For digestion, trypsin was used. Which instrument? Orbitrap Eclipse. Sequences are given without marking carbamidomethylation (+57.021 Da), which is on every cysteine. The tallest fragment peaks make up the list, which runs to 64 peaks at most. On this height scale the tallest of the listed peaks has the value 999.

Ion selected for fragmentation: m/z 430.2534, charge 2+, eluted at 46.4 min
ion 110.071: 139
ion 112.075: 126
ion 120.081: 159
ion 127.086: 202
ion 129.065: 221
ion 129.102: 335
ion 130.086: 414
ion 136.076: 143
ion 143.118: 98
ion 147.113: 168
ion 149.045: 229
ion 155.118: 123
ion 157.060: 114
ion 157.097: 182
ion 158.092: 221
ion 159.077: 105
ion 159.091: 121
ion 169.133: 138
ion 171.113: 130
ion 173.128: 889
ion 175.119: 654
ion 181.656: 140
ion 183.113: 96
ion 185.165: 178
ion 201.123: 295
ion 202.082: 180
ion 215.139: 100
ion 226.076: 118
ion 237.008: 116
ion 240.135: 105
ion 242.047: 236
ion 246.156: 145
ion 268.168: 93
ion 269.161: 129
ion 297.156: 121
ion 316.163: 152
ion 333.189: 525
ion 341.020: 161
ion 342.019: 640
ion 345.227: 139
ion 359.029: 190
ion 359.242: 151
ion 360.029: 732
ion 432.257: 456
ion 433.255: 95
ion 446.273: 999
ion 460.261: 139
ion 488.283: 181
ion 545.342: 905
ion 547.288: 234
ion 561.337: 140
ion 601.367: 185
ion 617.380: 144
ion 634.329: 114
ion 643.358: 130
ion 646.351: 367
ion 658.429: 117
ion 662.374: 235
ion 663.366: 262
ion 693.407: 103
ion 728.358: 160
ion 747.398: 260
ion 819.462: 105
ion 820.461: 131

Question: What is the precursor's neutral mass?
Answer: First m/z − 1.00728, then × 2: 858.492 Da.

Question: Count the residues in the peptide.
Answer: 9 residues.

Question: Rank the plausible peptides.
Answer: GGSLVITGR
Match probability: 99%

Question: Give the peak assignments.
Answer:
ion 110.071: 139 ?
ion 112.075: 126 ?
ion 120.081: 159 ?
ion 127.086: 202 ?
ion 129.065: 221 ?
ion 129.102: 335 ?
ion 130.086: 414 ?
ion 136.076: 143 ?
ion 143.118: 98 ?
ion 147.113: 168 ?
ion 149.045: 229 ?
ion 155.118: 123 ?
ion 157.060: 114 ?
ion 157.097: 182 ?
ion 158.092: 221 y1-NH3
ion 159.077: 105 ?
ion 159.091: 121 ?
ion 169.133: 138 ?
ion 171.113: 130 ?
ion 173.128: 889 ?
ion 175.119: 654 y1
ion 181.656: 140 ?
ion 183.113: 96 ?
ion 185.165: 178 ?
ion 201.123: 295 ?
ion 202.082: 180 b3
ion 215.139: 100 ?
ion 226.076: 118 ?
ion 237.008: 116 ?
ion 240.135: 105 ?
ion 242.047: 236 ?
ion 246.156: 145 ?
ion 268.168: 93 ?
ion 269.161: 129 ?
ion 297.156: 121 b4-H2O
ion 316.163: 152 y3-NH3
ion 333.189: 525 y3
ion 341.020: 161 ?
ion 342.019: 640 ?
ion 345.227: 139 ?
ion 359.029: 190 ?
ion 359.242: 151 ?
ion 360.029: 732 ?
ion 432.257: 456 ?
ion 433.255: 95 ?
ion 446.273: 999 y4
ion 460.261: 139 ?
ion 488.283: 181 ?
ion 545.342: 905 y5
ion 547.288: 234 ?
ion 561.337: 140 ?
ion 601.367: 185 ?
ion 617.380: 144 ?
ion 634.329: 114 ?
ion 643.358: 130 ?
ion 646.351: 367 ?
ion 658.429: 117 y6
ion 662.374: 235 ?
ion 663.366: 262 ?
ion 693.407: 103 ?
ion 728.358: 160 ?
ion 747.398: 260 ?
ion 819.462: 105 ?
ion 820.461: 131 ?

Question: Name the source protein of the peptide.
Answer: Hydrophilic compounds import ATP-binding/permease protein BacA (bacA, P9WQI9), residues 453 to 461.

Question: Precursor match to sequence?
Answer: The mass error is -0.1 ppm, as the calculated m/z is 430.2534.

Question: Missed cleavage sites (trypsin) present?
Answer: No missed cleavages.